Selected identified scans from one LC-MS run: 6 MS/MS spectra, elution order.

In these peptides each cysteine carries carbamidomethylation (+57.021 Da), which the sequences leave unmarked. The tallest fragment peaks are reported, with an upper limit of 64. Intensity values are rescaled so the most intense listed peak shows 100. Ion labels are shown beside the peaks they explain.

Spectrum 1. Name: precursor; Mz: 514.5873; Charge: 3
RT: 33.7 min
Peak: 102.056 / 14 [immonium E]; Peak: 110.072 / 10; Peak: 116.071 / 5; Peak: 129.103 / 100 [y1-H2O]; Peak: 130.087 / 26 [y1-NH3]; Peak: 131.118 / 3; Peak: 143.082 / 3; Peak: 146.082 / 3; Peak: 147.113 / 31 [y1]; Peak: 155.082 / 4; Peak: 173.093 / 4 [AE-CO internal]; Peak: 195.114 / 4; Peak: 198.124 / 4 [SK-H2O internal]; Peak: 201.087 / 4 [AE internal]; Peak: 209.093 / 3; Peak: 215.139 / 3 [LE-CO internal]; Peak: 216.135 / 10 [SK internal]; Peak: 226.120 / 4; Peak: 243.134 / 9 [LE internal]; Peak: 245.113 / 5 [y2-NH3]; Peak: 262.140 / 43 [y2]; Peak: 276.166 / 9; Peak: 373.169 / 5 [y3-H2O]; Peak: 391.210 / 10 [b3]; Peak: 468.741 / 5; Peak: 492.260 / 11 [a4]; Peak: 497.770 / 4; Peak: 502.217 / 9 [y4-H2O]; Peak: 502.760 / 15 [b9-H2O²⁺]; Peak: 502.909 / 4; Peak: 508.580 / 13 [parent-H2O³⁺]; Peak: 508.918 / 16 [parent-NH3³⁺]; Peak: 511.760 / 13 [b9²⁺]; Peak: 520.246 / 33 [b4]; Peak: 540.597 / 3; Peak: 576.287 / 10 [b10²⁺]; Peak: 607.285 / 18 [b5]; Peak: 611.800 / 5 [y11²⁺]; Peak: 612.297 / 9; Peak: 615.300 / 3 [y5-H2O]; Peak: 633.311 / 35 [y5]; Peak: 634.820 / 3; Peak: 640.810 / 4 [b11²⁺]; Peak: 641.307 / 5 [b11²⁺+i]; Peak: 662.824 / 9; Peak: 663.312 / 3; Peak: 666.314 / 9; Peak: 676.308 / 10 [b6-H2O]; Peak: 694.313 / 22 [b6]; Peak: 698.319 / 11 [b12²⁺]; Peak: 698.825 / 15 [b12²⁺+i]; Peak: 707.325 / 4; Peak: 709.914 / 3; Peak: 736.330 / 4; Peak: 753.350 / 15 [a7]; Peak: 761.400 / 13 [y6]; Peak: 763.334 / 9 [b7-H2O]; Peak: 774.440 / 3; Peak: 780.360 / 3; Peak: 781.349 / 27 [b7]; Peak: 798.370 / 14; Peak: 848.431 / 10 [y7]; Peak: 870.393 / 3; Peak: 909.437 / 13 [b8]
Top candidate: RYAESSSKLEEDK, 0.99
Mass error: +2.0 ppm; Bond coverage: 11 of 12

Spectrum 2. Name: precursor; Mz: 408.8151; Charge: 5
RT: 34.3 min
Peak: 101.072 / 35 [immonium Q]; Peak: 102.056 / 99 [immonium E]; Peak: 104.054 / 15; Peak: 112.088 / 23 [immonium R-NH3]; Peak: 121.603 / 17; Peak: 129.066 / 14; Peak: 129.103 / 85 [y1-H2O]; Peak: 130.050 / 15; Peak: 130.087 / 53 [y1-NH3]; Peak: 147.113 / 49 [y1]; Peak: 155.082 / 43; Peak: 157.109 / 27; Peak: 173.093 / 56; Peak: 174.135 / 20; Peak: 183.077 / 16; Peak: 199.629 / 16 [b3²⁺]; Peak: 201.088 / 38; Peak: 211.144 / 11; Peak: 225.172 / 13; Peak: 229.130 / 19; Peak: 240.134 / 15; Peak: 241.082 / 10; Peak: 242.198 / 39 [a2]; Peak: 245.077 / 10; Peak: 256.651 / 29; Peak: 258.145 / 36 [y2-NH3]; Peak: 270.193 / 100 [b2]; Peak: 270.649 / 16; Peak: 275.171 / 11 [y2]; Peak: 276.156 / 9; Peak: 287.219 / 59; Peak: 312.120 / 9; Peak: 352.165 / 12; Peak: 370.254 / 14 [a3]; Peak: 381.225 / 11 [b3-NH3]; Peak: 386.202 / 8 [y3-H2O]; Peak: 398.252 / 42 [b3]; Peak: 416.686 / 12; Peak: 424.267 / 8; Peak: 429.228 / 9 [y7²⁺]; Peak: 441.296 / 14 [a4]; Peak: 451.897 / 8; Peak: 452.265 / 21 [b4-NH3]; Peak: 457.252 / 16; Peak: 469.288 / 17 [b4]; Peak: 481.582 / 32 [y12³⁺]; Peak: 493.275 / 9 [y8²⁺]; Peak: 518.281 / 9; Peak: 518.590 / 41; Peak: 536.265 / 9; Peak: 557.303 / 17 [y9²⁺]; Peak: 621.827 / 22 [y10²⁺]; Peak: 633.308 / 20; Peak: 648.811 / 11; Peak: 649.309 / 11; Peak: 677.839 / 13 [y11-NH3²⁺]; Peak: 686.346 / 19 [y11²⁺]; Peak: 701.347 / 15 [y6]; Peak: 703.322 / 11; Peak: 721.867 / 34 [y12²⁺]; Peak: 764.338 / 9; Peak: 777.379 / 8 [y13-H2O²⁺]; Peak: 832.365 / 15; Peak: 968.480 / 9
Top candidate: RLQAEAEEQKRPAEEQK, 0.99
Mass error: -0.2 ppm; Bond coverage: 12 of 16

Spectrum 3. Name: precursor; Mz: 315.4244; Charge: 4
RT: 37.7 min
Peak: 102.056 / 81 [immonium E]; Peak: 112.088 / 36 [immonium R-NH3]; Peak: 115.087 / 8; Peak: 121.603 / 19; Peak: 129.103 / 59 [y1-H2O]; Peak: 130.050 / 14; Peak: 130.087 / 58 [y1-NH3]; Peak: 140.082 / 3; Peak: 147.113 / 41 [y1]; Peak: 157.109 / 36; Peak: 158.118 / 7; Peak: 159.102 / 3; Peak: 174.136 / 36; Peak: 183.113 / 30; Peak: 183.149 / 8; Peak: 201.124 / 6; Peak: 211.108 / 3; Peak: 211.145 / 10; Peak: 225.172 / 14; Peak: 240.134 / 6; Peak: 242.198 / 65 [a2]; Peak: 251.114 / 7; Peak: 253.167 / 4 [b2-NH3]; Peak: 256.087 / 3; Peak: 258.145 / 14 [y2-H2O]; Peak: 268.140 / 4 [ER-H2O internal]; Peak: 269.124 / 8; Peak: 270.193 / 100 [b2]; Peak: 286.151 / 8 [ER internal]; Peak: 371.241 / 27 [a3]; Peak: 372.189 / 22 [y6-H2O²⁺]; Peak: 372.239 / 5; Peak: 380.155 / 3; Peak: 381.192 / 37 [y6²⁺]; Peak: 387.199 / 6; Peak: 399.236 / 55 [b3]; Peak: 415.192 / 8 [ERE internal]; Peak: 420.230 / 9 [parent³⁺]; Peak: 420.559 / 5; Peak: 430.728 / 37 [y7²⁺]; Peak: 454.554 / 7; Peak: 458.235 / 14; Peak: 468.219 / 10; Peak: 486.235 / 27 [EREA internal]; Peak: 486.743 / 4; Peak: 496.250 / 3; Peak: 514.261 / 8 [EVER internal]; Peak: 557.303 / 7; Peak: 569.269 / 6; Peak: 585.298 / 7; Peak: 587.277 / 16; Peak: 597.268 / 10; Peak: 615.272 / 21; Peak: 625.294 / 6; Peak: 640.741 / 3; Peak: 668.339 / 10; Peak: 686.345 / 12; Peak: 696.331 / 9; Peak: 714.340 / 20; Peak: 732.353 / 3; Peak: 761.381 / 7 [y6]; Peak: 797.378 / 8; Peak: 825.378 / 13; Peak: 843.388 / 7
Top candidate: RLEVEREAEK, 0.90
Mass error: +0.6 ppm; Bond coverage: 4 of 9

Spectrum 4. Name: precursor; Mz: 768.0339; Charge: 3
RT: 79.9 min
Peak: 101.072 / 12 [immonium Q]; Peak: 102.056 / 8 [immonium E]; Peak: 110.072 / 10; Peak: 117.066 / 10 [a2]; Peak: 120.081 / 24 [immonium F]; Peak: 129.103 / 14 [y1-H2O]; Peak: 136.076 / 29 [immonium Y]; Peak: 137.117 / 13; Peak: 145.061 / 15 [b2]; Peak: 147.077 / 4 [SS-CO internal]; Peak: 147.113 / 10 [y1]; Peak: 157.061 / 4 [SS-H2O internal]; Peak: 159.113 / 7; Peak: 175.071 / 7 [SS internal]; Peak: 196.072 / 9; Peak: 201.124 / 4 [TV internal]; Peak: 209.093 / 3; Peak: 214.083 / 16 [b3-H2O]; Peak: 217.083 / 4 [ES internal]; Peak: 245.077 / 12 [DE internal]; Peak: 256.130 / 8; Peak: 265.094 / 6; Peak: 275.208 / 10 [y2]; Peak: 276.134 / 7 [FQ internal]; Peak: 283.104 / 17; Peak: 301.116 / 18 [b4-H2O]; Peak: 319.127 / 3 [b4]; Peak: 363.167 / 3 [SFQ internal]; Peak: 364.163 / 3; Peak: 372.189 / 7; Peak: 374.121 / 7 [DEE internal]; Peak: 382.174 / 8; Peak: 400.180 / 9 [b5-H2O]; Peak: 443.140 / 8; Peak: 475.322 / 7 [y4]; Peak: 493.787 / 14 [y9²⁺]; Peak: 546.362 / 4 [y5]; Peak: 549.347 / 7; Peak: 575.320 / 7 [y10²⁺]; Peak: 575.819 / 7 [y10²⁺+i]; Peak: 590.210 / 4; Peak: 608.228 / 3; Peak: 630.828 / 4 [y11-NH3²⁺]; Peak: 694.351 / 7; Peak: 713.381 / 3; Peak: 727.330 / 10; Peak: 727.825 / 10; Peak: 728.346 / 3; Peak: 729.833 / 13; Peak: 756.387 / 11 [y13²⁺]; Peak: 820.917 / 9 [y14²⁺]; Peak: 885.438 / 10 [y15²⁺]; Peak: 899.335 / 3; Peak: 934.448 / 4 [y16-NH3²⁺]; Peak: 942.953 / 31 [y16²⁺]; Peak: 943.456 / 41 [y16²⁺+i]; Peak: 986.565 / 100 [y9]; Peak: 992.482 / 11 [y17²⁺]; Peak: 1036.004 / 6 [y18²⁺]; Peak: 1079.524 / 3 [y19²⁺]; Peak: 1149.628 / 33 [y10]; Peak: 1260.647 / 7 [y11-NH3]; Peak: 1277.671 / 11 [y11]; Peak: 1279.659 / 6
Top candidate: GSSSVDEESFQYPSQQATVKK, 0.99
Mass error: +1.6 ppm; Bond coverage: 14 of 20

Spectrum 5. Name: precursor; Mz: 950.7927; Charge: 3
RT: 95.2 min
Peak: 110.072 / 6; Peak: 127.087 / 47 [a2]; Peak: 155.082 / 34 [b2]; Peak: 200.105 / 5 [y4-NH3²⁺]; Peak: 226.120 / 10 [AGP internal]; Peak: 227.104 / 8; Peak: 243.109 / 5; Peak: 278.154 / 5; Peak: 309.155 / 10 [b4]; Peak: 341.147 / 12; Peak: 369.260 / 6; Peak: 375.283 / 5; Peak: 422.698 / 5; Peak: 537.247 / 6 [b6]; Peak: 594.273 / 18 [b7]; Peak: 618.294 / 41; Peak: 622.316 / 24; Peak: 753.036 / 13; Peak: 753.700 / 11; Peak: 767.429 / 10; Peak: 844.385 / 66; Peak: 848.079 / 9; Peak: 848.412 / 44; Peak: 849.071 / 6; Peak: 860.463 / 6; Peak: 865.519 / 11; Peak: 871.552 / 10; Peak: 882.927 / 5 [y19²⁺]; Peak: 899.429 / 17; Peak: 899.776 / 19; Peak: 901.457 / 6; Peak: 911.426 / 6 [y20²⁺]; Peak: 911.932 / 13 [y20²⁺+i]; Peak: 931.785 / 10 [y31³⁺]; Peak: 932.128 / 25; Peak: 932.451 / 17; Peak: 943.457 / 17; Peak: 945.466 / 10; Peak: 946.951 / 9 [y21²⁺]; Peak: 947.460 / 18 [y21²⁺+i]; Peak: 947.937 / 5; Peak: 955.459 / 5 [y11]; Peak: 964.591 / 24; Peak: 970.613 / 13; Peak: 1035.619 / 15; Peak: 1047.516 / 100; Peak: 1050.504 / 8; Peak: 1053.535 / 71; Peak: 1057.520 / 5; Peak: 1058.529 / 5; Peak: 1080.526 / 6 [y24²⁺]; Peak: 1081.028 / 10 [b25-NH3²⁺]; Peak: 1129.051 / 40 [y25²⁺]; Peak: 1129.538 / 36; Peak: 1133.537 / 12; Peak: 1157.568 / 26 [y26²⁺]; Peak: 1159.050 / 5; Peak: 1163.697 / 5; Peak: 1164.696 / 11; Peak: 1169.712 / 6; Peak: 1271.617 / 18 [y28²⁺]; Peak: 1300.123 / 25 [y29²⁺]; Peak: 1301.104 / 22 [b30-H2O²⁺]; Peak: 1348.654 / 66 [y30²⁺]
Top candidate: GPPGPMGPPGLAGPPGESGREGAPGAEGSPGR, 0.90
Mass error: +1.7 ppm; Bond coverage: 11 of 31

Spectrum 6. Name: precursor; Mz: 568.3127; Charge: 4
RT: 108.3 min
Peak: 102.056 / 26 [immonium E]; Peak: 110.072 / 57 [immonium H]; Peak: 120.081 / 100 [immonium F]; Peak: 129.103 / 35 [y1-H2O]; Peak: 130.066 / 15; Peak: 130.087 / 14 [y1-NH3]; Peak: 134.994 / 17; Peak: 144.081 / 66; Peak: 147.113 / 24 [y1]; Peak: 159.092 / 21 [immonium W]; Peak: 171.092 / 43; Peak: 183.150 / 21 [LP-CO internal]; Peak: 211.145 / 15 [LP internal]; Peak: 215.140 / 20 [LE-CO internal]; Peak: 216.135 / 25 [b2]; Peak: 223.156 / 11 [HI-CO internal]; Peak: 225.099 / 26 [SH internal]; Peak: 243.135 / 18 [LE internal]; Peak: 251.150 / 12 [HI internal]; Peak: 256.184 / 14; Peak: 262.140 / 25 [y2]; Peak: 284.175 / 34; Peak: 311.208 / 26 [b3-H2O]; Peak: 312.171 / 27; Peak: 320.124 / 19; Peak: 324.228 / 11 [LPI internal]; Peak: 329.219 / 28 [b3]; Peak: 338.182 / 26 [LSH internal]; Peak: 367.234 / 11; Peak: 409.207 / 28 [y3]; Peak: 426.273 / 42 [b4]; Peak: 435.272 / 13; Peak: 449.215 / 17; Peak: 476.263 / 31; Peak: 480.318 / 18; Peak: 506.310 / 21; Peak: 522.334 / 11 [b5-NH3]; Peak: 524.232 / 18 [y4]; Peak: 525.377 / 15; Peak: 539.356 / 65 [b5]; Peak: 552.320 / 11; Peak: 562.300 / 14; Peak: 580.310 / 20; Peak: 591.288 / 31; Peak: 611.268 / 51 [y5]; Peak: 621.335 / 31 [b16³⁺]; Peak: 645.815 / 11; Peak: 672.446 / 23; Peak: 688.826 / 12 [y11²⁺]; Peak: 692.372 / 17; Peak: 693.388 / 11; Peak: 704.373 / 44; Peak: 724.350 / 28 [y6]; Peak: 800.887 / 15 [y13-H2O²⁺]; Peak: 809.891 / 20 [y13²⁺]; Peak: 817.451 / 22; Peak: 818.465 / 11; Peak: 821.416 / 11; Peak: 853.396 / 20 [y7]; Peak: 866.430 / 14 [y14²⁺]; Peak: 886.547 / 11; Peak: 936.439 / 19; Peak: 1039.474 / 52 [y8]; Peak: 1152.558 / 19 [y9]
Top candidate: SKLPILELSHIWELSDFDK, 0.90
Mass error: +9.8 ppm; Bond coverage: 15 of 18

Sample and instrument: organism=Homo sapiens. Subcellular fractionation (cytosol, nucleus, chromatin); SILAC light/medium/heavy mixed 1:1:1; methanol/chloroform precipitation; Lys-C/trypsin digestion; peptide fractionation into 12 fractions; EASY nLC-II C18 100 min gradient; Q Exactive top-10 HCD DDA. The sample: material: cultured cells; method: SILAC triplex (light, medium, heavy), Q Exactive HCD DDA; mixed cell types: embryonic stem cells, embryonic stem cell-derived MSC, bone marrow-derived MSC; extract: nuclear protein fraction; fraction: 3. Proteins were digested with trypsin. How were the ions fragmented? By HCD.